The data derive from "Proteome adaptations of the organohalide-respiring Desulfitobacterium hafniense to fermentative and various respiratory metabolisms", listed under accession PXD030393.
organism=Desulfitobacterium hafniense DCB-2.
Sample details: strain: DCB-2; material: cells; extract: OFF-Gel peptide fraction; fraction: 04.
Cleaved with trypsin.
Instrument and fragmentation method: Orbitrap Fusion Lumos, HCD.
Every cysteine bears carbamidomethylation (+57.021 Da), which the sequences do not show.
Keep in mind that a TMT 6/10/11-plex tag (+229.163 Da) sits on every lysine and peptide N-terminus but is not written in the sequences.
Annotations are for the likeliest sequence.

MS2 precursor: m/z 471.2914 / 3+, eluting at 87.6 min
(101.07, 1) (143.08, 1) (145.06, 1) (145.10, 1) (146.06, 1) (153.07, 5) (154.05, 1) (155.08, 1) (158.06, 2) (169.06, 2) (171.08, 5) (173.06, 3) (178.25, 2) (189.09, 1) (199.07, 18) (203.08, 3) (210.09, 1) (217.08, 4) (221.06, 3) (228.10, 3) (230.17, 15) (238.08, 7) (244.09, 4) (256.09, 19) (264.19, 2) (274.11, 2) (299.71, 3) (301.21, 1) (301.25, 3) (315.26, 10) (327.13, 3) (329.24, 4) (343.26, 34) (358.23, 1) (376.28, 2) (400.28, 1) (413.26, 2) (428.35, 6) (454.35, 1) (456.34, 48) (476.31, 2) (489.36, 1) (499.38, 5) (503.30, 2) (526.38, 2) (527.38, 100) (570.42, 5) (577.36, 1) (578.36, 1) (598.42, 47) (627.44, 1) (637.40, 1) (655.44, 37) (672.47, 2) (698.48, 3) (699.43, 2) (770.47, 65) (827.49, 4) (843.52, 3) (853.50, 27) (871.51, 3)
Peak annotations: y_4 503.30; b_1 343.26; b_2 456.34; b_4 699.43; a_1 315.26; a_2 428.35; imm Q 101.07; intact tag 230.17
Assignment: ILQDPIVTQR - strong, 90%
Modifications: only the fixed ones
Chemical formula: C60[13C]4H111N16[15N]O18
Calculated mass: 1410.8398 Da
Intensity explained: 22%
Backbone bonds with an ion: 4 of 9
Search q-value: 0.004
From protein: Endonuclease MutS2 (mutS2, B8G0M9)
Position in protein: 183-192
Measured neutral mass: 1410.852 Da
Stretches of unproven order: Q3-D4, P5-I6, V7-R10